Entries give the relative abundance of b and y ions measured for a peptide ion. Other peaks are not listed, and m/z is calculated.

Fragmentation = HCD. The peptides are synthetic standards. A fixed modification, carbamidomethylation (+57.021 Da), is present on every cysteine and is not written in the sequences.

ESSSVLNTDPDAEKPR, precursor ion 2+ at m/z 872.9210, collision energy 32
175.119/4 = y1
217.082/3 = b2
272.172/18 = y2
304.114/2 = b3
391.146/6 = b4
400.267/11 = y3
490.214/8 = b5
529.309/3 = y4
571.775/4 = y10++
600.346/21 = y5
603.298/3 = b6
628.318/7 = y11++
677.852/4 = y12++
715.373/2 = y6
717.341/1 = b7
721.368/3 = y13++
764.884/3 = y14++
808.400/2 = y15++
812.426/100 = y7
927.453/17 = y8
933.416/3 = b9
1028.501/21 = y9
1142.544/44 = y10
1255.628/39 = y11
1354.696/4 = y12
1441.728/2 = y13
1528.760/1 = y14

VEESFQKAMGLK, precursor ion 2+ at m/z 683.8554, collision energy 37
147.113/45 = y1
229.118/100 = b2
260.197/10 = y2
317.218/29 = y3
358.161/13 = b3
445.193/5 = b4
448.259/32 = y4
461.763/6 = y8++
505.279/14 = y9++
519.296/55 = y5
569.800/6 = y10++
592.261/1 = b5
634.321/8 = y11++
647.391/45 = y6
720.320/3 = b6
775.449/21 = y7
848.415/1 = b7
919.452/6 = b8
922.518/21 = y8
1009.550/31 = y9
1107.514/1 = b10
1138.593/23 = y10
1267.635/5 = y11

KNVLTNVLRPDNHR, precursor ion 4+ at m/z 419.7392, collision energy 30
156.593/4 = y2++
175.119/28 = y1
213.614/10 = y3++
243.145/7 = b2
312.178/6 = y2
336.190/4 = y8+++
342.214/34 = b3
397.704/14 = y6++
426.221/15 = y3
454.246/100 = y7++
455.298/23 = b4
503.781/47 = y8++
556.345/7 = b5
560.802/69 = y9++
611.326/41 = y10++
625.864/4 = b11++
638.300/9 = y5
667.868/10 = y11++
670.388/8 = b6
769.457/3 = b7

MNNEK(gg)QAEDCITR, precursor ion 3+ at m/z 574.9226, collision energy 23
175.119/16 = y1
246.091/33 = b2
276.167/16 = y2
332.658/8 = y5++
360.134/7 = b3
366.161/10 = b5++
389.251/19 = y3
430.190/33 = b6++
432.698/17 = y7++
465.709/30 = b7++
489.176/14 = b4
496.727/19 = y8++
530.230/24 = b8++
549.281/45 = y4
587.743/11 = b9++
617.796/33 = y9++
664.308/77 = y5
731.314/24 = b5
739.339/100 = y11++
793.351/87 = y6
796.360/95 = y12++
859.373/12 = b6
864.388/66 = y7
992.447/13 = y8

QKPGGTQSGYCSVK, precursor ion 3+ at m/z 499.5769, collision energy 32
147.113/26 = y1
246.181/10 = y2
257.161/1 = b2
285.156/8 = b6++
328.657/7 = y5++
333.213/16 = y3
349.185/2 = b7++
493.244/42 = y4
569.304/14 = b6
572.259/2 = y11++
620.785/25 = y12++
656.307/26 = y5
684.832/6 = y13++
713.329/69 = y6
800.361/100 = y7
928.419/6 = y8
1143.510/5 = y11

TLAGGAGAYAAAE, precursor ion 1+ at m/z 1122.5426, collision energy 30
148.060/14 = y1
215.139/25 = b2
219.098/22 = y2
286.176/22 = b3
290.135/17 = y3
361.172/17 = y4
400.219/22 = b5
471.256/25 = b6
528.278/53 = b7
599.315/100 = b8
762.378/61 = b9
833.415/36 = b10
904.452/17 = b11
975.489/19 = b12